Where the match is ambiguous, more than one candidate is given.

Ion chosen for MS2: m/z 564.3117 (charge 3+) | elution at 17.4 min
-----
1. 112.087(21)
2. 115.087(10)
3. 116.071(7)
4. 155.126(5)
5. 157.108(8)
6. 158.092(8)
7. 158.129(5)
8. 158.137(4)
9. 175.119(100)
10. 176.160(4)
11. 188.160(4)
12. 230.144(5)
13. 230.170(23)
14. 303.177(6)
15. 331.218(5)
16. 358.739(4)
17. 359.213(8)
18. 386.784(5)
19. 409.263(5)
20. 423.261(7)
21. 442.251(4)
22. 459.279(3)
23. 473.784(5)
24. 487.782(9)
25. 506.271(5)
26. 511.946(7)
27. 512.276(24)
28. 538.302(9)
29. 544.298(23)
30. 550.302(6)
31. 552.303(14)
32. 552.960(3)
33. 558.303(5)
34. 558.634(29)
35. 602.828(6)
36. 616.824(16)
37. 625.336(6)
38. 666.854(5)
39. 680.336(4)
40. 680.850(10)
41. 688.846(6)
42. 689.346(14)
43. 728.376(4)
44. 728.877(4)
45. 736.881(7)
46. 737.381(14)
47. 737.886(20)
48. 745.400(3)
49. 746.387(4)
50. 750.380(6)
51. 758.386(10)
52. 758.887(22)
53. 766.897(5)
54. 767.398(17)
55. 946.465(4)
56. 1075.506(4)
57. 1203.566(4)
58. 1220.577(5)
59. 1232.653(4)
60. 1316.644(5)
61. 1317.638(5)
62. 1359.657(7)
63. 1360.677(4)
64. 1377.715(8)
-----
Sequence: (+229.16)-EK(+229.16)EEEEQRR (confidence 0.85) / (+229.16)-EK(+229.16)EEEERQR (confidence 0.10)
More than one sequence is compatible with the scan.
Modified residues: a TMT 6/10/11-plex tag on the N-terminus and a TMT 6/10/11-plex tag on K2
Molecular formula: C64[13C]8H121N19[15N]2O25
Calculated mass: 1689.9052 Da
Matched intensity: 46%
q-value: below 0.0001
Protein match: Eukaryotic translation initiation factor 3 subunit A (EIF3A, Q14152)
Location: 809-817
Stretches of unproven order: none
Fragment assignments, assuming the first:
| m/z | ion |
|---|---|
| 112.087 | imm R-NH3 |
| 157.108 | y1-H2O |
| 158.092 | y1-NH3 |
| 175.119 | y1 |
| 230.144 | y3^2+ |
| 230.170 | cleaved tag |
| 331.218 | y2 |
| 358.739 | b2^2+ |
| 359.213 | b1 |
| 423.261 | b3^2+ |
| 442.251 | y3-NH3 |
| 459.279 | y3 |
| 487.782 | b4^2+ |
| 552.303 | b5^2+ |
| 558.303 | precursor-H2O^3+ |
| 558.634 | precursor-NH3^3+ |
| 616.824 | b6^2+ |
| 666.854 | y8^2+ |
| 680.850 | b7^2+ |
| 1232.653 | b6 |

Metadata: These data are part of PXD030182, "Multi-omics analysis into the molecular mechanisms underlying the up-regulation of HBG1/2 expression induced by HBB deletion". Sample from Homo sapiens. Recorded for this sample: strain: HUDEP2; material: cells; mixed conditions: wild type and HBB knockout. The digesting enzyme was trypsin. Instrument and fragmentation method: LTQ Orbitrap, HCD.